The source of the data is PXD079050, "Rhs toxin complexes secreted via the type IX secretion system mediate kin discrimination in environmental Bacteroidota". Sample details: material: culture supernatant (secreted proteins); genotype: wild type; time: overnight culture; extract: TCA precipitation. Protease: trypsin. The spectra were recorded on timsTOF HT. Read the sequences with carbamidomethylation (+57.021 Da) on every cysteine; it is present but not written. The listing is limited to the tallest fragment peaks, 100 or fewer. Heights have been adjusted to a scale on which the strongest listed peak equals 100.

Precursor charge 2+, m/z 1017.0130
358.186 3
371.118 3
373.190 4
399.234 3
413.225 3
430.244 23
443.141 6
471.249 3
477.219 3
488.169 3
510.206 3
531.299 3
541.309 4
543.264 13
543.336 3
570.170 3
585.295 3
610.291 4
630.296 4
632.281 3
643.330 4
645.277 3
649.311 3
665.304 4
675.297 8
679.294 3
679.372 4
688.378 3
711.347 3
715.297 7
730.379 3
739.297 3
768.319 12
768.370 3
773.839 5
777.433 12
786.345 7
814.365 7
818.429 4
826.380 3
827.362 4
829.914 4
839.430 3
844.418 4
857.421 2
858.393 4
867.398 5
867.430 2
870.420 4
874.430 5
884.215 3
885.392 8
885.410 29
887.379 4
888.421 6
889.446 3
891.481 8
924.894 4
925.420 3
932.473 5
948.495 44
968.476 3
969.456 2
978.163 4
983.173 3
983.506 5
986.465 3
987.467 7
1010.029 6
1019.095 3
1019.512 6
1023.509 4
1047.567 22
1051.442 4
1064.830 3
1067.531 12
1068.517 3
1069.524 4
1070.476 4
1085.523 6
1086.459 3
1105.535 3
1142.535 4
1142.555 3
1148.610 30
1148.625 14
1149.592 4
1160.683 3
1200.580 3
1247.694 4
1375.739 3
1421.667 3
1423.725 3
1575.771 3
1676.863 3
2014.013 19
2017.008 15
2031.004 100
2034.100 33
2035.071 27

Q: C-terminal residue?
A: K = lysine.

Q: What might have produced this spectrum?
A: AVADWDQVTVGNYAIWPK (confidence 99%)

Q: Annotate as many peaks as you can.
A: y3 +WPK 430.244; y4 +I 543.336; y6 +YA 777.433; y7 +N 891.481; y8 +G 948.495; y9 +V 1047.567; y10 +T 1148.610; y11 +V 1247.694; y12 +Q 1375.739; y12++ 688.378; y14 +WD 1676.863; b5 543.264; b7 +DQ 786.345; b8 +V 885.410; b9 +T 986.465; b10 +V 1085.523; b11 +G 1142.555; y3-NH3 413.225; y7-NH3 874.430; y12-H2O++ 679.372; y14-H2O++ 829.914; b7-H2O 768.319; b8-H2O 867.398; b10-H2O 1067.531; b10-NH3 1068.517; a8 857.421; b10-NH3 isotope 1069.524

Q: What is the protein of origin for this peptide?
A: Peptidase M12A domain-containing protein (D1632_10425, A0A3M7LB54), residues 91 to 108.